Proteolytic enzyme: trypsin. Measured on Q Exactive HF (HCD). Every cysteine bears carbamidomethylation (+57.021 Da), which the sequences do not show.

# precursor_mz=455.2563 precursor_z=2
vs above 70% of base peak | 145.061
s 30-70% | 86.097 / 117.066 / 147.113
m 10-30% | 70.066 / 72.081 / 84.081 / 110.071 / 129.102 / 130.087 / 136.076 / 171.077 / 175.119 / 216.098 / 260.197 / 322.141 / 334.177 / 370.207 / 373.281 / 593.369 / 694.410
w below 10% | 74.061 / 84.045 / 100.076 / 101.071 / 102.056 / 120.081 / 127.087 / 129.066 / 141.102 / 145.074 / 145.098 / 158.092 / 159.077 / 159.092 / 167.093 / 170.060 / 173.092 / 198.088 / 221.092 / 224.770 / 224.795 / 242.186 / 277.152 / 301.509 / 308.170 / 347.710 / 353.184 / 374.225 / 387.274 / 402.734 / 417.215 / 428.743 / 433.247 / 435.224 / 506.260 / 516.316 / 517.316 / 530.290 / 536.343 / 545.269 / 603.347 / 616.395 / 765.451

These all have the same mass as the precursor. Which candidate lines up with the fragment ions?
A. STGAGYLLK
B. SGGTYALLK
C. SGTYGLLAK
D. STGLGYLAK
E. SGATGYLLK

The peptide is SGATGYLLK (E). Matched b and y ions by option: 5 for A, 5 for B, 3 for C, 1 for D and 10 for E.

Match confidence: almost certain
Labelled peaks: 147.11 -> y1+ | 260.20 -> y2+ | 373.28 -> y3+ | 536.34 -> y4+ | 593.37 -> y5+ | 694.41 -> y6+ | 347.71 -> y6++ | 765.45 -> y7+ | 145.06 -> b2+ | 216.10 -> b3+ | 129.10 -> y1-H2O+ | 130.09 -> y1-NH3+ | 242.19 -> y2-H2O+ | 374.23 -> y7-H2O++ | 402.73 -> y8-H2O++ | 198.09 -> b3-H2O+ | 117.07 -> a2+ | 101.07 -> int. GA-CO | 129.07 -> int. GA | 145.10 -> int. AT-CO | 159.08 -> int. TG | 173.09 -> int. AT | 221.09 -> int. GY | 277.15 -> int. YL | 322.14 -> int. TGY | 334.18 -> int. GYL | 435.22 -> int. TGYL | 74.06 -> imm(T) | 84.08 -> imm(K-NH3) | 86.10 -> imm(L/I) | 136.08 -> imm(Y)